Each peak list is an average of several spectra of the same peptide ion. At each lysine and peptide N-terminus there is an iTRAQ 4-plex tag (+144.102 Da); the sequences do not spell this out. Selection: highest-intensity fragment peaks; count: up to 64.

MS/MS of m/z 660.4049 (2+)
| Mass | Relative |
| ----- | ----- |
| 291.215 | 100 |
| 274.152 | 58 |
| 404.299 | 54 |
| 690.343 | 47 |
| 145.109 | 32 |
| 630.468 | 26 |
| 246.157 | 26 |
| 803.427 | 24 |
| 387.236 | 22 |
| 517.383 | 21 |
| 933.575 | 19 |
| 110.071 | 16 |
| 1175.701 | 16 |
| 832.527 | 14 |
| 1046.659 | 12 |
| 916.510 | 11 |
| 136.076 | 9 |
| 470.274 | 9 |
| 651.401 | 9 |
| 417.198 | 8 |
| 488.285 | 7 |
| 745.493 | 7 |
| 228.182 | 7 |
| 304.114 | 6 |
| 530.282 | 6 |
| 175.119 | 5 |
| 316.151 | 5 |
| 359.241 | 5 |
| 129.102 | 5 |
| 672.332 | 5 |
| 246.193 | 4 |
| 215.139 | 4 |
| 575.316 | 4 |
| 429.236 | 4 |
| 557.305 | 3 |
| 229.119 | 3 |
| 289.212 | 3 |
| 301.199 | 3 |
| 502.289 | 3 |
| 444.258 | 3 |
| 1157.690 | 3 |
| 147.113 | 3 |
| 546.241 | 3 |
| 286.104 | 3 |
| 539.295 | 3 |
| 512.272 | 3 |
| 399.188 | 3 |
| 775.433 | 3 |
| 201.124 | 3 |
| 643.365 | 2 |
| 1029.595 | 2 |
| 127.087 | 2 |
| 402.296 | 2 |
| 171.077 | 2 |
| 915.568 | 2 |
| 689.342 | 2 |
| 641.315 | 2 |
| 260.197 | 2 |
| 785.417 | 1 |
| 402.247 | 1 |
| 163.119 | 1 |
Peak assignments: 291.215 y1+; 404.299 y2+; 517.383 y3+; 630.468 y4+; 745.493 y5+; 832.527 y6+; 933.575 y7+; 1046.659 y8+; 274.152 b1+; 387.236 b2+; 488.285 b3+; 575.316 b4+; 690.343 b5+; 803.427 b6+; 916.510 b7+; 1029.595 b8+; 915.568 y7-H2O+; 470.274 b3-H2O+; 557.305 b4-H2O+; 672.332 b5-H2O+; 785.417 b6-H2O+; 246.157 a1+; 359.241 a2+; 775.433 a6+; 651.401 precursor-H2O++; 201.124 internal DL-CO; 215.139 internal IT; 229.119 internal DL; 286.104 internal TSD-H2O; 304.114 internal TSD; 316.151 internal SDL; 417.198 internal ITSD; 429.236 internal SDLL; 145.109 whole tag
Peptide: EITSDLLIK
Assignment confidence: 0.99
Modified residues: only the fixed ones
Elemental formula: C54[13C]6H106N12[15N]2O18
Calculated monoisotopic mass: 1318.7952 Da
Intensity explained: 83%
Source protein: Cytoadherence-linked asexual protein 3.1 (CLAG3.1, O77310)
Protein positions: 1259-1267
Taxon: Plasmodium falciparum
Order not shown by the fragments: none

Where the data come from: Biological source: Plasmodium falciparum. MS2 fragmentation method: HCD.